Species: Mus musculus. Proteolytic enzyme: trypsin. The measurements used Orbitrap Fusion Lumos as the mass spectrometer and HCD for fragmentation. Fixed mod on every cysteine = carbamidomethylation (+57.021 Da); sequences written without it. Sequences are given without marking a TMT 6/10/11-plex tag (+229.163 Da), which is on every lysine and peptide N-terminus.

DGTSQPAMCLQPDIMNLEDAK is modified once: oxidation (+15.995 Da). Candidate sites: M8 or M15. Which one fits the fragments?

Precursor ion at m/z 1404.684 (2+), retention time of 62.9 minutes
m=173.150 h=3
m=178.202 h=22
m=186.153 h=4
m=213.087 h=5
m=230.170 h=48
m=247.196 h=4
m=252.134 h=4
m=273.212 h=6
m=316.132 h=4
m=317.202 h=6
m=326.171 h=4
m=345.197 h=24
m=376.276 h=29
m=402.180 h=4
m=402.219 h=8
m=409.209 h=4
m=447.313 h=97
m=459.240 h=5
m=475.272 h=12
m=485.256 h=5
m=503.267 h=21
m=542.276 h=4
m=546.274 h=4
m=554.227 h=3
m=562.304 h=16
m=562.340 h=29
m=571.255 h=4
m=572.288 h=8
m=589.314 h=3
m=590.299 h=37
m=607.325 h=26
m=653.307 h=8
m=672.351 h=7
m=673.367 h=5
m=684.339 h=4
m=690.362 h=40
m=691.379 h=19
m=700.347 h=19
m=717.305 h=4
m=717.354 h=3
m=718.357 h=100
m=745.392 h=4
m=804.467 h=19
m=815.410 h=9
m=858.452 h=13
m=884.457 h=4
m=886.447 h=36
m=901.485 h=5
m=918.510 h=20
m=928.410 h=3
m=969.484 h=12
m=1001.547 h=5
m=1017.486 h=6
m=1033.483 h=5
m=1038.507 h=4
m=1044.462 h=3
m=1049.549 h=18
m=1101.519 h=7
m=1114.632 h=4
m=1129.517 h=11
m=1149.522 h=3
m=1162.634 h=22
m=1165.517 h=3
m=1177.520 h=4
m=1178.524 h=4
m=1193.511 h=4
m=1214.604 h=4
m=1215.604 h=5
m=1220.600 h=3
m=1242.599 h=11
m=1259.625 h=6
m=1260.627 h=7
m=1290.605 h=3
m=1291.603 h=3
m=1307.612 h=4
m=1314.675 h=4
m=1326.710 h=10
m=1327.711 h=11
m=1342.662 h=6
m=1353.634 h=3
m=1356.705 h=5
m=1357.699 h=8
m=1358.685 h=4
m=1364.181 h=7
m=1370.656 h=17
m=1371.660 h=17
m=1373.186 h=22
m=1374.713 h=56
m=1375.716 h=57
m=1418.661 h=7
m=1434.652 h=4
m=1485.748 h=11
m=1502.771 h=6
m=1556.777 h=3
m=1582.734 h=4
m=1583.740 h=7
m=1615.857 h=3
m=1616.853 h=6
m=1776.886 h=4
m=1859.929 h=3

The modified residue is M8: DGTSQPAM[+15.9949]CLQPDIMNLEDAK. Looking at y7 at 1049.549, y8 at 1162.634 and y10 at 1374.713, the match is with M8, not with M15.

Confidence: 0.99
Assigned peaks: 376.276 is y1 | 447.313 is y2 | 562.340 is y3 | 691.379 is y4 | 804.467 is y5 | 918.510 is y6 | 1049.549 is y7 | 1162.634 is y8 | 1374.713 is y10 | 1502.771 is y11 | 1615.857 is y12 | 345.197 is b1 | 402.219 is b2 | 503.267 is b3 | 590.299 is b4 | 718.357 is b5 | 815.410 is b6 | 886.447 is b7 | 1033.483 is b8 | 1193.511 is b9 | 1434.652 is b11 | 673.367 is y4-H2O | 901.485 is y6-NH3 | 1260.627 is y9-NH3 | 1356.705 is y10-H2O | 1357.699 is y10-NH3 | 1485.748 is y11-NH3 | 1101.519 is y17-NH3 2+ | 485.256 is b3-H2O | 572.288 is b4-H2O | 700.347 is b5-H2O | 969.484 is b8-CH4SO | 1129.517 is b9-CH4SO | 1242.599 is b10-CH4SO | 1370.656 is b11-CH4SO | 1582.734 is b13-CH4SO | 317.202 is a1 | 475.272 is a3 | 562.304 is a4 | 690.362 is a5 | 858.452 is a7 | 1165.517 is a9 | 213.087 is int PD | 316.132 is int PAM[+15.9949] | 326.171 is int PDI | 402.180 is int CLQ | 571.255 is int PDIMN | 684.339 is int PDIMNL | 717.305 is int PAM[+15.9949]CLQ | 230.170 is intact tag | 1371.660 is b11-CH4SO M+1 | 1375.716 is y10 M+1 | 1583.740 is b13-CH4SO M+1 | 1616.853 is y12 M+1